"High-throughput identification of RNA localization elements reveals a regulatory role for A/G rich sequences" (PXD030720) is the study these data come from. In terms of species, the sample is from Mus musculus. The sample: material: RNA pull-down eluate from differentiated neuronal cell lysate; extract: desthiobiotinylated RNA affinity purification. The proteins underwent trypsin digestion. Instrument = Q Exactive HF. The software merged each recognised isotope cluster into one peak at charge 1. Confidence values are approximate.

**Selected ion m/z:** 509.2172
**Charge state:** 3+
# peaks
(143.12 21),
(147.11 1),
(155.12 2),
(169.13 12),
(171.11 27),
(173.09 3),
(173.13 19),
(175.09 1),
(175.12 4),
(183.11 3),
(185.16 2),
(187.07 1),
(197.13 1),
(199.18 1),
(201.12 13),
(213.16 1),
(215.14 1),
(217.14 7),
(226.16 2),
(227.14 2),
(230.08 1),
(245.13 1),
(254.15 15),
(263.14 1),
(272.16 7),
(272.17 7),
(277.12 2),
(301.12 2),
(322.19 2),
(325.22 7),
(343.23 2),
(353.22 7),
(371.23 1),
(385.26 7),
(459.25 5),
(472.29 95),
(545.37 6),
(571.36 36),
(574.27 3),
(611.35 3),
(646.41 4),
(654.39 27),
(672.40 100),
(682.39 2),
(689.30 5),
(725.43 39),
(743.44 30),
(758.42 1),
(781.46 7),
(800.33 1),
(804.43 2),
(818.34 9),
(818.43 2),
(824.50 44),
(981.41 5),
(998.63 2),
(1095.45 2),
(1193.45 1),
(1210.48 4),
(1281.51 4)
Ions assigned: 175.12 [y(1)], 217.14 [a(2)], 245.13 [b(2)], 322.19 [y(2)], 459.25 [y(3)], 574.27 [y(4)], 689.30 [y(5)], 800.33 [y(6)-H2O], 818.34 [y(6)], 981.41 [y(7)], 1095.45 [y(8)], 1193.45 [y(9)-NH3], 1210.48 [y(9)], 1281.51 [y(10)]
ID: LMADNYEDDHFR
Probability correct: 90%
Modifications: none
Theoretical neutral mass: 1524.6303 Da
Explained intensity: 9%
Backbone bonds with an ion: 10 of 11
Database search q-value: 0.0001
From protein: ELKS/Rab6-interacting/CAST family member 1 (Erc1, Q99MI1)
Location: 986-997
Species: Mus musculus
Observed mass: 1524.630 Da